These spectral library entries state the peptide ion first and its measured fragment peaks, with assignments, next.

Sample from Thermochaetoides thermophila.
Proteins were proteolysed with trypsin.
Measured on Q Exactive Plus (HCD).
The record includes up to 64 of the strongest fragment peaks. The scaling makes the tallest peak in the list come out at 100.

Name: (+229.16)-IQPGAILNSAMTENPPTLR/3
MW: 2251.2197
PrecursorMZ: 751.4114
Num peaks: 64
173.465 20
175.118 10 y1
184.071 4 int. NS-H2O
202.082 8 int. NS
228.133 8 int. LN
230.170 6 tag ion
243.134 6
248.180 15
292.181 6 y5^2
294.169 7
297.155 9
302.683 6
313.196 13
343.253 6 b1
348.715 15
358.199 9
405.256 11
414.741 6
459.275 7
461.799 7
471.311 34 b2
479.264 5
486.302 10 y4
553.331 15
562.336 13
566.328 13 y5-NH3
583.355 70 y5
587.333 10
625.386 15 b4
660.350 6
668.427 8 a5
680.369 6 y6-NH3
696.423 96 b5
697.408 33
715.392 23
725.869 5
781.512 11 a6
782.890 13
809.507 100 b6
826.447 37 y7
828.478 7
838.412 4
847.411 11
903.951 12
922.590 33 b7
927.488 47 y8
941.488 12
957.520 23
968.475 6
974.507 8
1025.016 4
1036.635 12 b8
1040.517 5 y9-H2O
1054.571 6
1058.528 46 y9
1088.551 4
1123.668 7 b9
1129.564 19 y10
1177.688 5
1191.622 4
1194.706 9 b10
1199.649 9
1216.593 14 y11
1330.639 16 y12
Match confidence: 0.99

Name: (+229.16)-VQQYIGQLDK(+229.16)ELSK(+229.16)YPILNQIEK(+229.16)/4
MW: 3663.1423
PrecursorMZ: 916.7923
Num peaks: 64
101.865 13
101.869 10
101.893 25
101.897 19
101.920 20
101.925 15
101.948 15
101.953 11
173.468 41
204.086 13
230.170 46 tag ion
248.180 9
329.238 16 b1
376.275 41 y1
457.297 13 b2
505.317 35 y2
618.401 28 y3
701.442 10
746.458 11 y4
748.415 13 b4
773.462 29 b14^3
781.312 21
797.492 66 y14^3
805.414 18
818.485 14
827.815 59 b15^3
843.933 12
860.502 52 y5
878.777 12
881.004 15 b11^2
888.528 17
896.042 11 y11^2
897.531 10
897.860 47 b17^3
905.544 11
912.290 17 precursor-H2O^4
912.538 83 precursor-NH3^4
912.787 100 precursor-NH3^4 isotope
935.223 15 y18^3
935.556 49 b18^3
937.546 9 b12^2
938.042 13 b12^2 isotope
952.586 14 y12^2
973.582 48 y6
973.901 31
1007.265 10
1016.259 22 b20^3
1017.107 10 y13^2
1051.609 18
1054.286 18
1097.300 18
1106.964 11
1112.647 19 y22^3
1145.670 14
1163.672 11
1164.666 30
1169.348 13
1169.679 45
1183.722 27 y8
1216.123 11
1241.225 9 b15^2
1274.693 25 b9
1346.788 16 y9
1402.824 10 b18^2
Match confidence: 0.99

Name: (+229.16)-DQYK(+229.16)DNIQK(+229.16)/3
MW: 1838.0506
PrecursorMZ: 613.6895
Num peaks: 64
110.071 2
173.149 2
173.467 11
188.159 2
230.170 27 tag ion
248.180 8
297.681 3
338.222 2
345.196 15 b1
371.198 4
376.275 20 y1
406.716 3
473.255 5 b2
483.296 2
489.359 4
497.292 5 b4^2
504.333 13 y2
551.303 2
554.304 2
554.805 41 b5^2
563.318 2
584.342 6
592.855 2
594.359 3
599.019 3
602.380 3 y6^2
607.688 4 precursor-H2O^3
608.016 28 precursor-NH3^3
611.827 15 b6^2
617.417 7 y3
636.320 2 b3
654.372 7
659.464 2
668.369 8 b7^2
683.908 5 y7^2
684.903 2
714.431 2 y4-NH3
718.399 2
731.460 22 y4
732.397 9 b8^2
739.425 5 y8-NH3^2
741.403 7
747.937 14 y8^2
749.431 2
796.941 3
805.451 18
832.457 5
832.957 11
833.962 16
840.472 3
840.969 24
841.469 87
841.969 100
846.485 7 y5
856.470 3
951.482 3
953.484 4
1069.577 2
1070.578 6
1108.595 2 b5
1524.812 5
1526.803 3
1528.824 3
1530.822 3
Match confidence: 0.99

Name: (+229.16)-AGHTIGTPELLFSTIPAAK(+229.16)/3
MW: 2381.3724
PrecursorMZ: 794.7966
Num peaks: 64
136.075 3
173.465 7
227.102 5 int. PE
230.170 9 tag ion
308.204 7 y4^2
340.185 9 int. PEL
376.274 17 y1
400.229 3
425.241 6 b7-H2O^2
434.247 7 b7^2
447.312 42 y2
453.270 3 int. PELL
467.263 3
471.312 4
495.287 3 b3
517.787 3
518.349 9 y3
533.296 3
538.289 4 b9-H2O^2
547.294 36 b9^2
552.300 4
560.395 12
584.396 16
589.839 8
594.831 5 b10-H2O^2
596.333 4 b4
603.836 50 b10^2
609.320 3
614.400 4
615.401 100 y4
646.382 3
660.379 25 b11^2
661.444 9
674.868 7
709.419 8 b5
728.486 6 y5
733.913 5 b12^2
747.459 12
757.476 4
758.465 4
766.439 5 b6
768.423 4 b13-H2O^2
775.485 19
809.940 4
829.534 4 y6
849.476 6 b7-H2O
867.487 24 b7
871.549 4
876.502 14
888.570 10
916.565 6 y7
933.523 7
999.605 4
1016.635 7
1034.572 5
1063.632 4 y8
1093.584 4 b9
1121.603 4
1206.665 5 b10
1235.644 13
1319.748 3 b11
1320.743 3 b11 isotope
1348.729 5
1477.786 3
Match confidence: 0.99

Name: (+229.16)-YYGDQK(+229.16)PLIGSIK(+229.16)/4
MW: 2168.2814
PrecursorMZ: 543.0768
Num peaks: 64
110.071 2
173.128 3
173.465 4
183.149 11 int. PL-CO
199.107 4
211.144 9 int. PL
227.102 5
230.170 25 tag ion
248.180 2
313.243 3
330.269 5
375.272 2
376.275 47 y1
384.754 6
393.232 4 b1
405.225 5
441.296 4
451.592 3
486.323 3 int. QK(+229.16)
489.359 14 y2
498.317 10
547.332 18
556.296 6 b2
557.349 3
563.837 14
572.397 2
576.391 13 y3
579.330 28
593.336 17
596.866 4
598.328 5 b6-H2O^2
606.833 9
607.334 100 b6^2
613.317 8 b3
615.403 7 y4-H2O
617.380 2
619.353 2
625.378 2
628.360 9
628.863 14
633.412 49 y4
638.383 2
647.390 3
655.861 5 b7^2
670.383 3
676.385 2
676.885 21
679.387 5
698.405 15 int. DQK(+229.16)P
711.903 3
712.402 40 b8^2
728.345 16 b4
728.484 4 y5-H2O
745.368 4
746.497 14 y5
754.947 4
768.945 8 b9^2
797.455 6 b10^2
831.966 6 b11-H2O^2
840.970 4 b11^2
856.405 2 b5
859.579 2 y6
873.430 3
956.633 4 y7
Match confidence: 0.99